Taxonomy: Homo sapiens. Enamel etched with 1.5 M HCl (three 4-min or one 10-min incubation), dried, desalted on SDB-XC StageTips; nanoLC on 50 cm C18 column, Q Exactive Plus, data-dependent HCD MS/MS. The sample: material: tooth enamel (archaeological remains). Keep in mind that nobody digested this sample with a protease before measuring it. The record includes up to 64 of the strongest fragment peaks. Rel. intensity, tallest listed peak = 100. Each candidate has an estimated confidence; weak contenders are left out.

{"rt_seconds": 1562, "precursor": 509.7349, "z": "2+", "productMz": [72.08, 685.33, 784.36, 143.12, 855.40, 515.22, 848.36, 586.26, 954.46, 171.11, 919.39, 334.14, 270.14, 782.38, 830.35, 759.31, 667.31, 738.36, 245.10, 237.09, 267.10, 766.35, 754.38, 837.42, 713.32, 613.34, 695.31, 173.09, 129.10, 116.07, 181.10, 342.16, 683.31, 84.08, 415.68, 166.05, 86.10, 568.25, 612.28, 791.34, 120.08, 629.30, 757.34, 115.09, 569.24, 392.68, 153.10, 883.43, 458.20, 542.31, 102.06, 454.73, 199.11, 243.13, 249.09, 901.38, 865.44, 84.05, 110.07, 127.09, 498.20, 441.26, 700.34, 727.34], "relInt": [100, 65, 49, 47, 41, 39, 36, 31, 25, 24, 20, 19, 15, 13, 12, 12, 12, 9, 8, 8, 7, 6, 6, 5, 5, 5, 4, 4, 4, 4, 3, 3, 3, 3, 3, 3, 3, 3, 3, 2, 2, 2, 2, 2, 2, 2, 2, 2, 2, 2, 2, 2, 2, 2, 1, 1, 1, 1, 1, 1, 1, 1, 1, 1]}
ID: VAGGREDPM[Oxidation]A
How sure: 0.99
Formula: C40H67N13O16S | Share of listed intensity explained: 71% | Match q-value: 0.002 | From protein: Ameloblastin (AMBN, Q9NP70) | Protein positions: 265-274 | Organism: Homo sapiens | Neutral mass: 1017.455 Da
Labelled peaks:
72.08 → V immonium
84.05 → E-H2O immonium
102.06 → E immonium
143.12 → a2
153.10 → b2-H2O
171.11 → b2
173.09 → y2-CH4SO
237.09 → y2
245.10 → int(PM[Oxidation])
270.14 → y3-CH4SO
334.14 → y3
415.68 → y8-H2O 2+
441.26 → b5
458.20 → int(GRED)
667.31 → b7-H2O
685.33 → b7
727.34 → y7-CH4SO
754.38 → a8
782.38 → b8
784.36 → y8-CH4SO
791.34 → y7
830.35 → y8-H2O
848.36 → y8
855.40 → y9-CH4SO
901.38 → y9-H2O
919.39 → y9